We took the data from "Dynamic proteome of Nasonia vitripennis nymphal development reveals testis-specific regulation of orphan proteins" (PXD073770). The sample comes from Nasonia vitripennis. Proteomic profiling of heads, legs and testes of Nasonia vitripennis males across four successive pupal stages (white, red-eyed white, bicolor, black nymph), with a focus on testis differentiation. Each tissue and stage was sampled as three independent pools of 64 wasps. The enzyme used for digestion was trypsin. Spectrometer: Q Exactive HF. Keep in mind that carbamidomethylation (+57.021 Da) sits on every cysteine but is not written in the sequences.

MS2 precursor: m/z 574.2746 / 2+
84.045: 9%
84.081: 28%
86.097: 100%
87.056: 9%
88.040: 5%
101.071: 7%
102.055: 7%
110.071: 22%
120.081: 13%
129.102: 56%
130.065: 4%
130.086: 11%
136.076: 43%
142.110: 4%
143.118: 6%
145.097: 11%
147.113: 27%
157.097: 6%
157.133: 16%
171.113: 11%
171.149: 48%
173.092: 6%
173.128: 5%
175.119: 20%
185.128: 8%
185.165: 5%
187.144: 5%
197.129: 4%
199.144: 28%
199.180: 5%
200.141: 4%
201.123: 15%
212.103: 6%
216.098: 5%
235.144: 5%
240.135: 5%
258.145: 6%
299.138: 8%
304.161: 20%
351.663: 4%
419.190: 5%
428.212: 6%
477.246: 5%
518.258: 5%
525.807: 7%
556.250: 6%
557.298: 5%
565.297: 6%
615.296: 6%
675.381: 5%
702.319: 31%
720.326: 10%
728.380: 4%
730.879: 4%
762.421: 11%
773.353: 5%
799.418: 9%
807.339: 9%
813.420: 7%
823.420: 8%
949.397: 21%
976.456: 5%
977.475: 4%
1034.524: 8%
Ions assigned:
y(1) +R	175.119
y(2) +E	304.161
y(3) +D	419.190
y(4) +V	518.258
y(5) +W(+15.99)	720.326
y(7) +ND	949.397
b(2) +VV	199.144
b(4) +ND	428.212
y(5)-H2O	702.319
y(5)-H2O++	351.663
a(2)	171.149
imm(E-H2O)	84.045
imm(N)	87.056
imm(D)	88.040
imm(E)	102.055
Call: VVNDW(+15.99)VDER [90%]
Modified residues: oxidation on W5 | Monoisotopic mass: 1146.5306 Da | Mass error: +3.6 ppm | Intensity explained: 28% | Bond coverage: 6 of 8 | Order not fixed by the main ion series: N3-D4